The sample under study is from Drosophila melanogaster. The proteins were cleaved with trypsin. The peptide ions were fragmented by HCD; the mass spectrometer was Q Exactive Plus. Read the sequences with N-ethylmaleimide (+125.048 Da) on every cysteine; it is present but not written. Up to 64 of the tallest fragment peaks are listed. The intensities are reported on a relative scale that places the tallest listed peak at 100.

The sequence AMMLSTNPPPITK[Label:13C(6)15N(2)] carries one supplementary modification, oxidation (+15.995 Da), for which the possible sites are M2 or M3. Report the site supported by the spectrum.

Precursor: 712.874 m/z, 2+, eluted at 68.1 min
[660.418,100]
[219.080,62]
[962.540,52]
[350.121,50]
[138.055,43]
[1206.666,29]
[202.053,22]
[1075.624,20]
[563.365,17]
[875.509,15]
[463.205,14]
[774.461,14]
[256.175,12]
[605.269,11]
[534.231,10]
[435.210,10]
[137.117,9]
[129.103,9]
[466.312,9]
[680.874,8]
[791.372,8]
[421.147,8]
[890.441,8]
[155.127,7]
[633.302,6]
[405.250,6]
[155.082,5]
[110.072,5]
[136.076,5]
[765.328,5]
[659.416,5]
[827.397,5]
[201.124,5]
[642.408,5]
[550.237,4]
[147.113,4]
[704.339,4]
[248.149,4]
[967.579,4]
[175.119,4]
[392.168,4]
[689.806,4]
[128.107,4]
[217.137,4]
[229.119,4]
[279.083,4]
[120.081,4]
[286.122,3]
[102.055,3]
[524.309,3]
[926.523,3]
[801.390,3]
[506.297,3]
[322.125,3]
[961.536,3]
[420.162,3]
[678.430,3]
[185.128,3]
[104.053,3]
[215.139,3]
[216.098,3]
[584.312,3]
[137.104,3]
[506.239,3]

Agreement with b2 at 219.080 and y11 at 1206.666 is found for M2 but not for M3. Result: site M2, AM[Oxidation]MLSTNPPPITK[Label:13C(6)15N(2)].

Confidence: 99%
Peak assignments: 104.053 (immonium M); 137.117 (y1-18); 155.082 (b2-64); 155.127 (y1); 201.124 (int. LS); 215.139 (int. IT); 216.098 (int. TN); 219.080 (b2); 256.175 (y2); 279.083 (int. M[Oxidation]M); 286.122 (b3-64); 322.125 (a3); 350.121 (b3); 392.168 (int. M[Oxidation]ML); 405.250 (int. PPPI); 435.210 (a4); 463.205 (b4); 466.312 (y4); 506.297 (int. PPPIT); 550.237 (b5); 563.365 (y5); 642.408 (y6-18); 660.418 (y6); 680.874 (precursor-64^2+); 765.328 (b7); 774.461 (y7); 875.509 (y8); 962.540 (y9); 1075.624 (y10); 1206.666 (y11)